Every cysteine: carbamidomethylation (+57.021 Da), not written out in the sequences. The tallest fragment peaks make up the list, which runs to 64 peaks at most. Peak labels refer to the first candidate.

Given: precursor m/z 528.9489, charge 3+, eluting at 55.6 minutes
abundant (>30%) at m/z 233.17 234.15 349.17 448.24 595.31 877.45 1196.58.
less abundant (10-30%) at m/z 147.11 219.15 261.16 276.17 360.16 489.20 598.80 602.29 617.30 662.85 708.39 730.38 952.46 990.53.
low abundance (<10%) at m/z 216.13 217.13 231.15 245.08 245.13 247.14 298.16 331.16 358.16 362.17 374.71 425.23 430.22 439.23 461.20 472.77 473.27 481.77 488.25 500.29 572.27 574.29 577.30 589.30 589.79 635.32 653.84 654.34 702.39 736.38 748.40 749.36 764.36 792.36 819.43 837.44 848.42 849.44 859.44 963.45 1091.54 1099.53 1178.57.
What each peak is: 147.11: y1; 234.15: y2; 349.17: y3; 448.24: y4; 595.31: y5; 298.16: y5^2+; 708.39: y6; 837.44: y7; 952.46: y8; 1099.53: y9; 1196.58: y10; 598.80: y10^2+; 662.85: y11^2+; 736.38: y12^2+; 261.16: b2; 748.40: b6; 374.71: b6^2+; 877.45: b7; 439.23: b7^2+; 990.53: b8; 216.13: y2-18; 331.16: y3-18; 577.30: y5-18; 819.43: y7-18; 1178.57: y10-18; 589.79: y10-18^2+; 653.84: y11-18^2+; 654.34: y11-17^2+; 859.44: b7-18; 233.17: a2; 217.13: internal-PF-28; 219.15: internal-FV-28; 245.08: internal-DE; 245.13: internal-PF; 247.14: internal-FV; 276.17: internal-FK; 358.16: internal-DEL; 360.16: internal-PFD; 362.17: internal-FVD; 488.25: internal-KPFD; 489.20: internal-PFDE; 602.29: internal-PFDEL
Rank 1: LFKPFDELFVDSK
Probability correct: 99%
Alternative assignments: nothing close
Formula: C77H113N15O21 | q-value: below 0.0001 | Measured neutral mass: 1583.825 Da

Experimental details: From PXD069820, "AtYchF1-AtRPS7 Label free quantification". The sample was prepared from Arabidopsis thaliana. The peptides result from digestion with trypsin. Fragmentation by HCD; spectra measured on Orbitrap Fusion Lumos.